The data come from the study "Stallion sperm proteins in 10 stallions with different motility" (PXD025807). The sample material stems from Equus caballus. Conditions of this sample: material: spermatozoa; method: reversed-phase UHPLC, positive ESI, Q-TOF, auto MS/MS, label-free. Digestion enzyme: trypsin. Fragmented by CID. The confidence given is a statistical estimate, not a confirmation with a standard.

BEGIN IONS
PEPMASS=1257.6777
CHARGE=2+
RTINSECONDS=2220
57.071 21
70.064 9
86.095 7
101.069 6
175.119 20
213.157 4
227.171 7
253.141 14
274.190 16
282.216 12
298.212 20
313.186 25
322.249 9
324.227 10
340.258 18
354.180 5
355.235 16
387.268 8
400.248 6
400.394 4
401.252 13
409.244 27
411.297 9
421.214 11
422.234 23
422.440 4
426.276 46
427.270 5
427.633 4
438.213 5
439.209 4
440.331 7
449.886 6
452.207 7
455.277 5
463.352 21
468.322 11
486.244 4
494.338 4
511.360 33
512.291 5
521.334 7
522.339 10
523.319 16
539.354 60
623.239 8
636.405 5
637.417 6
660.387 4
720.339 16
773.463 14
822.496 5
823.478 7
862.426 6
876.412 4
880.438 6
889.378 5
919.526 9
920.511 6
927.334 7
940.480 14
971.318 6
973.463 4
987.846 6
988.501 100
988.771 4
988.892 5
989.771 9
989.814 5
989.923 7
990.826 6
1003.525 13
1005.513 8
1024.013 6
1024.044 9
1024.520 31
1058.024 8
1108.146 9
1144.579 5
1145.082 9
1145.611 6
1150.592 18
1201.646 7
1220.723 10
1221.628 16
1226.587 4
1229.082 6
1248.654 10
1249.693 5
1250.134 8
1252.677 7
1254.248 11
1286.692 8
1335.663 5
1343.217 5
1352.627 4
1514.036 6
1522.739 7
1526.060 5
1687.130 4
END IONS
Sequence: LLIQAPPGEFLNAFDDLC(cam)LLVR [secure]
Chemical formula: C116H184N28O32S
Calculated mass: 2513.3352 Da
Explained intensity: 42%
Residues whose order the peaks leave open: P7-E9, F10-L11, C18-L19
Peak identities: {"immonium P": 70.064, "immonium L/I": 86.095, "y1": 175.119, "b2": 227.171, "y2": 274.190, "int(IQA)": 313.186, "b3-H2O": 322.249, "b3": 340.258, "int(LIQ)": 355.235, "y3": 387.268, "b4": 468.322, "a5": 511.360, "b5-H2O": 521.334, "b5": 539.354, "b6": 636.405, "y5": 660.387, "y6": 773.463, "b9": 919.526, "y17^2": 988.501, "y8": 1003.525, "y18^2": 1024.013, "y20^2": 1144.579, "y20^2 13C": 1145.082, "y9": 1150.592, "y10": 1221.628, "parent-H2O^2": 1248.654, "y11": 1335.663}